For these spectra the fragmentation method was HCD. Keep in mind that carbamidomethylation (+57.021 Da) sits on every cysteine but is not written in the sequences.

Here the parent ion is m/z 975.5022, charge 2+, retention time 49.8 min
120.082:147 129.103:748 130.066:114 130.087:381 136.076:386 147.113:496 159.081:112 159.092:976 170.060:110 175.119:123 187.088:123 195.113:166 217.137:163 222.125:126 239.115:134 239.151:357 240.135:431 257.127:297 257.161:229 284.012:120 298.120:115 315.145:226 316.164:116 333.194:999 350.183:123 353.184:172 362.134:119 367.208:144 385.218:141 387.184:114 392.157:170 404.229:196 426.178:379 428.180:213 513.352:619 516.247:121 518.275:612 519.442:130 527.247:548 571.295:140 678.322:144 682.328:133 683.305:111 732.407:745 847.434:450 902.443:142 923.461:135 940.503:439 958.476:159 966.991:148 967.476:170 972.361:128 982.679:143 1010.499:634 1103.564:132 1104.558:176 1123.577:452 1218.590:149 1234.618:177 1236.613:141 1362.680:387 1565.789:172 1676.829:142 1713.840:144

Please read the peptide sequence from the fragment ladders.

The precursor ion at m/z 975.5022 carries charge 2+, so its neutral mass is 1948.990 Da.

y series, read from the C-terminus, starting from water plus a proton (19.018):
y1 147.113: +128.095 = K
y2 333.194: +186.081 = W
y3 404.229: +71.035 = A
y4 518.275: +114.046 = N
y6 732.407: +214.132 = maybe L/I + T; order not shown
y7 847.434: +115.027 = D
y8 1010.499: +163.065 = Y
y9 1123.577: +113.078 = L/I
y(n) 1565.789: +442.212 = a stretch of undetermined residues
Remainder from the last y ion to MH+: 384.21 = a stretch of undetermined residues

The b ions, taken from the N-terminus, build up from a proton (1.007):
b2 257.161: +256.154 = maybe K + Q; order not shown
b3 385.218: +128.057 = Q
b4 571.295: +186.077 = W
b(n) 940.503: +369.208 = a stretch of undetermined residues
b(n) 1103.564: +163.061 = Y
b(n) 1218.590: +115.026 = D

Given the precursor mass, the b ion at 571.295 and the y ion at 1123.577 break bonds that are 256.13 apart: tentatively Q + Q

These singly charged ions give only part of the sequence: [256.154 Da]QW[256.13 Da]LYD[214.132 Da]NAWK. L = Leu or Ile.

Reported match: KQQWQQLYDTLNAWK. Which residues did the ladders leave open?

Gap 256.154 -> KQ (256.154)
Gap 256.13 -> QQ (256.117)
Gap 214.132 -> TL (214.132)
The peptide's calculated mass is 1948.980 Da.

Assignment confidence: 99%
What each peak is: 129.103: y1-H2O | 130.087: y1-NH3 | 136.076: Imm-Y | 147.113: y1 | 159.092: Imm-W | 239.151: b2-H2O | 240.135: b2-NH3 | 257.127: int QQ | 257.161: b2 | 315.145: int QW | 316.164: y2-NH3 | 333.194: y2 | 367.208: b3-H2O | 385.218: b3 | 404.229: y3 | 518.275: y4 | 571.295: b4 | 682.328: b5-NH3 | 732.407: y6 | 847.434: y7 | 902.443: b14²⁺ | 923.461: b7-NH3 | 940.503: b7 | 966.991: parent-NH3²⁺ | 1010.499: y8 | 1103.564: b8 | 1104.558: b8 isotope | 1123.577: y9 | 1218.590: b9 | 1234.618: y10-NH3 | 1362.680: y11-NH3 | 1565.789: y12 | 1676.829: y13-NH3